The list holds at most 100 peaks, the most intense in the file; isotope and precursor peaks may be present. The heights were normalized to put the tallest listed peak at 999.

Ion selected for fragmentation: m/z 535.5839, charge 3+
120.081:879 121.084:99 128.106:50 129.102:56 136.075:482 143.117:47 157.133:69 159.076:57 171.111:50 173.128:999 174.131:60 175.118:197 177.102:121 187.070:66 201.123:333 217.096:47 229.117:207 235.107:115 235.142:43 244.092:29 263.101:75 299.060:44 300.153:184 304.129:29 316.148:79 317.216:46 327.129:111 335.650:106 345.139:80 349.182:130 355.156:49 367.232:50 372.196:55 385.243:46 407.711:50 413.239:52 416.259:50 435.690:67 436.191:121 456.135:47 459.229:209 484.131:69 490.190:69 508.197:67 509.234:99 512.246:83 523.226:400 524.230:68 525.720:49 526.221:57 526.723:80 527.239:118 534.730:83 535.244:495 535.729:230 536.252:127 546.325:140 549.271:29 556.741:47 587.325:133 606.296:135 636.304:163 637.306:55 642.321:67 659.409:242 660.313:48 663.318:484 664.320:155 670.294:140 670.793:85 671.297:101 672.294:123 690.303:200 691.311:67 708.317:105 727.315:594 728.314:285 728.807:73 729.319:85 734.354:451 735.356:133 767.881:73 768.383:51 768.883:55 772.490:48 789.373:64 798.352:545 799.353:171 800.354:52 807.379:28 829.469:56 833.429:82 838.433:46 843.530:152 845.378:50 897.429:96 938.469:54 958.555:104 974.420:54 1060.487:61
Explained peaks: 175.118 y1 | 436.191 y3 | 523.226 y4 | 670.294 y5 | 335.650 y5^2+ | 727.315 y6 | 798.352 y7 | 897.429 y8 | 1060.487 y9 | 201.123 b2 | 316.148 b3 | 708.317 b7 | 807.379 b8 | 372.196 y3-CH4SO | 459.229 y4-CH4SO | 606.296 y5-CH4SO | 663.318 y6-CH4SO | 355.156 y6-H2O^2+ | 734.354 y7-CH4SO | 527.239 b6-H2O | 690.303 b7-H2O | 789.373 b8-H2O | 173.128 a2 | 143.117 int(VA-CO) | 159.076 int(GT) | 171.111 int(VA) | 187.070 int(DA) | 217.096 int(FS-H2O) | 229.117 int(ID) | 235.107 int(FS) | 244.092 int(DAG) | 300.153 int(IDA) | 345.139 int(DAGT) | 120.081 immonium F | 136.075 immonium Y | 121.084 immonium F isotope | 174.131 a2 isotope | 524.230 y4 isotope | 664.320 y6-CH4SO isotope | 671.297 y5 isotope | 691.311 b7-H2O isotope | 728.314 y6 isotope | 729.319 y6 2nd isotope | 735.356 y7-CH4SO isotope | 799.353 y7 isotope | 800.354 y7 2nd isotope
Hits: {"SIDAGTYVAGFSNM[Oxidation]R": "99%"}
Formula: C68H105N19O24S; Monoisotopic mass: 1603.7301 Da; Precursor error: -0.1 ppm; Intensity explained: 66%; Bond coverage: 10 of 14; Measured neutral mass: 1603.730 Da; Peptide ends: one end was not made by the enzyme

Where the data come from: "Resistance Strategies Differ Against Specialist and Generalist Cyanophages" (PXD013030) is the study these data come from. Sample conditions: organism: Synechococcus; treatment: cyanophage infection. Digested with trypsin. Instrument and fragmentation method: Q Exactive, HCD.